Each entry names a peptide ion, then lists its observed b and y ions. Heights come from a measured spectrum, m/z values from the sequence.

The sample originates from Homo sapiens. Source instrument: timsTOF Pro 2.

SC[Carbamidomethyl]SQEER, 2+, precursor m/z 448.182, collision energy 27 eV
248.070	29	b2
304.162	37	y2
433.204	100	y3
561.263	57	y4
648.295	59	y5
808.325	33	y6

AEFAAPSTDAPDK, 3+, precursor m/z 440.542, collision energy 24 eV
262.140	65	y2
359.193	100	y3
490.230	32	b5
587.282	62	b6
674.314	61	b7

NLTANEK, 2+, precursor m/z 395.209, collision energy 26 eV
276.155	18	y2
390.198	17	y3
461.235	11	y4
514.262	100	b5
562.283	8	y5
643.305	97	b6

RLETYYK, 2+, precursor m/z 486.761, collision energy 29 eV
270.192	10	b2
310.176	37	y2
399.235	24	b3
473.239	9	y3
500.283	82	b4
574.287	5	y4
663.346	100	b5
703.330	7	y5
816.414	1	y6
826.409	45	b6

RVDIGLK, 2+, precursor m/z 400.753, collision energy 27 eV
317.218	12	y3
371.204	73	b3
430.302	26	y4
484.288	13	b4
541.309	100	b5
644.398	54	y6